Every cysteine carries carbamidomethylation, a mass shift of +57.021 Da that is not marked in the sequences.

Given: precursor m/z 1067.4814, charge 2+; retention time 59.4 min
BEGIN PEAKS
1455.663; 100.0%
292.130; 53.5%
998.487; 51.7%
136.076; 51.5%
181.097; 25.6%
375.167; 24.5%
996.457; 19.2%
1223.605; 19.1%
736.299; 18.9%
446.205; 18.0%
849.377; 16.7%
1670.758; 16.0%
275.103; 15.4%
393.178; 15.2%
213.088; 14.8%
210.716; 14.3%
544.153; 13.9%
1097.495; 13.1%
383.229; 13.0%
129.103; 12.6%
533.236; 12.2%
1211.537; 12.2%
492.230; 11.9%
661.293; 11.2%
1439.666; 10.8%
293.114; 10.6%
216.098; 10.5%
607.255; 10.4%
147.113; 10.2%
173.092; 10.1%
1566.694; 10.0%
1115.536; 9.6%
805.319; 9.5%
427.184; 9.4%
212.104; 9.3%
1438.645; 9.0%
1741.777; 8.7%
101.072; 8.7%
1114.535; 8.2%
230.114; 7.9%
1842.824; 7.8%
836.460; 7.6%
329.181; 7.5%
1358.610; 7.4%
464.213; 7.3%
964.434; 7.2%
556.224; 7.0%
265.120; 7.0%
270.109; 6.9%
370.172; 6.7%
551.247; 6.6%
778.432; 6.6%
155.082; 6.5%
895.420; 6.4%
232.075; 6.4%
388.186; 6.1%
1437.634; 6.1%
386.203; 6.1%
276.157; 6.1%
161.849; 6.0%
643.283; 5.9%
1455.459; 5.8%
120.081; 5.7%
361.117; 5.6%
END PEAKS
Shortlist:
#1 YQTASQPFNTFLEDSEEK (confidence 90%)
Modified residues: none | Chemical formula: C94H136N22O35 | Theoretical neutral mass: 2132.9538 Da | Intensity explained: 65% | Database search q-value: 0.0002 | From protein: Nesprin-1-like (LOC116308019, A0A6P8J3K3) | Stretches of unproven order: Y1-Q2, S15-E16
Fragment annotation: 147.113 -> y1, 276.157 -> y2, 492.230 -> y4, 607.255 -> y5, 736.299 -> y6, 849.377 -> y7, 996.457 -> y8, 1097.495 -> y9, 1211.537 -> y10, 1358.610 -> y11, 1455.663 -> y12, 1670.758 -> y14, 1741.777 -> y15, 1842.824 -> y16, 292.130 -> b2, 393.178 -> b3, 464.213 -> b4, 551.247 -> b5, 129.103 -> y1-H2O, 1437.634 -> y12-H2O, 1438.645 -> y12-NH3, 1566.694 -> y13-NH3, 275.103 -> b2-NH3, 375.167 -> b3-H2O, 446.205 -> b4-H2O, 533.236 -> b5-H2O, 661.293 -> b6-H2O, 155.082 -> internal TA-H2O, 173.092 -> internal TA, 212.104 -> internal QT-H2O, 216.098 -> internal SQ, 230.114 -> internal QT, 388.186 -> internal QTAS, 101.072 -> imm. Q, 120.081 -> imm. F, 136.076 -> imm. Y

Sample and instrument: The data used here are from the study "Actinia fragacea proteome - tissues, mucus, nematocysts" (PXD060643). This sample is of Actinia fragacea origin. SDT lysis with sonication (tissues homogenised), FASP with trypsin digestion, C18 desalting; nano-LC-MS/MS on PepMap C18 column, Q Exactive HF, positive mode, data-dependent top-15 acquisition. Experimental condition: extract: SDT buffer protein extract, trypsin digest. For digestion, trypsin was used. The mass spectrometer used was Q Exactive HF, with HCD as the fragmentation method.